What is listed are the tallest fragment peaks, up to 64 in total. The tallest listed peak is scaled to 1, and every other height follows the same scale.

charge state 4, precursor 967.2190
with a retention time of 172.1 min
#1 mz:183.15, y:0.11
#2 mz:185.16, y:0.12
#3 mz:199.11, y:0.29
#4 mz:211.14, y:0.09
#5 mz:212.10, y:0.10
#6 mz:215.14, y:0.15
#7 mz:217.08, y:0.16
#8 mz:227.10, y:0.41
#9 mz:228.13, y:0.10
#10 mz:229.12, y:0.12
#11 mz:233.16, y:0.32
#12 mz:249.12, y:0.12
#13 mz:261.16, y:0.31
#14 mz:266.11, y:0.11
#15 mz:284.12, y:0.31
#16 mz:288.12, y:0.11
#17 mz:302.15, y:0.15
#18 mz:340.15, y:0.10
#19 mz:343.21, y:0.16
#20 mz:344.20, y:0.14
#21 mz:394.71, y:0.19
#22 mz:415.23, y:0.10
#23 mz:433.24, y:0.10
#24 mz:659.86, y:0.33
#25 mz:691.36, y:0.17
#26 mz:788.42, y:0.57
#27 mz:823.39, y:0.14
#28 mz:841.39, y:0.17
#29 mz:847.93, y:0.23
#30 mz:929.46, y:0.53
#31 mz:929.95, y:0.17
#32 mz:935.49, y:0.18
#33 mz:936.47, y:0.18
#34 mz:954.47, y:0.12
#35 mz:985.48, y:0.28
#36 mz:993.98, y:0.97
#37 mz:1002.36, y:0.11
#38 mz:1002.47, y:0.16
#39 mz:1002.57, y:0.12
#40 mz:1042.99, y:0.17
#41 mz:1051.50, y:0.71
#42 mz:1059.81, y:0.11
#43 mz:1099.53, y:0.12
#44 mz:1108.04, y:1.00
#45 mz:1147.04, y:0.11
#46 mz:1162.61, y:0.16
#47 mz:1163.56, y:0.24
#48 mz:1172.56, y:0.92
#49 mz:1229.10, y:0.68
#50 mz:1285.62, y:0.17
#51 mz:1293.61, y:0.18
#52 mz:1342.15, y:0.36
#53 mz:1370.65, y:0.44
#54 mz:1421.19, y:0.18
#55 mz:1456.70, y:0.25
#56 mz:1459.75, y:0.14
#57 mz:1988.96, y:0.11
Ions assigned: y3 at 343.21, y6 at 691.36, y7 at 788.42, y7^2 at 394.71, y8 at 935.49, y10 at 1162.61, y11^2 at 659.86, y14^2 at 847.93, y15^2 at 929.46, y16^2 at 993.98, y17^2 at 1051.50, y18^2 at 1108.04, y19^2 at 1172.56, y20^2 at 1229.10, y21^2 at 1293.61, y22^2 at 1342.15, y23^2 at 1370.65, y24^2 at 1421.19, y25^2 at 1456.70, b2 at 261.16, b4 at 433.24, b8 at 841.39, b9 at 954.47, y16-NH3^2 at 985.48, y17-NH3^2 at 1042.99, y18-NH3^2 at 1099.53, y19-H2O^2 at 1163.56, b3-H2O at 344.20, b4-H2O at 415.23, b9-H2O at 936.47, a2 at 233.16, int PE-CO at 199.11, int PN at 212.10, int PE at 227.10, int LN at 228.13, int LD at 229.12, int FT at 249.12, int GPE-H2O at 266.11, int GPE at 284.12
Best hit: IFTAM(ox)GFGIATGPELELDEYNFDRLNFPPNHPAR
Confidence in the match: secure
Not ruled out: none
Mods: oxidation on M5
Formula: C176H257N45O52S
Mass error: -2.6 ppm
Share of listed intensity explained: 84%
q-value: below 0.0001
From protein: Phenylalanine--tRNA ligase alpha subunit (pheS, Q8KAM6)
Organism: Chlorobaculum tepidum

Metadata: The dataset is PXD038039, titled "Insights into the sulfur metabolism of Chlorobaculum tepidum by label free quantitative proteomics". Organism of origin: Chlorobaculum tepidum TLS. The sample: material: whole cell lysate; time: 20 hours post incubation. enzyme=trypsin. The fragments were produced by HCD.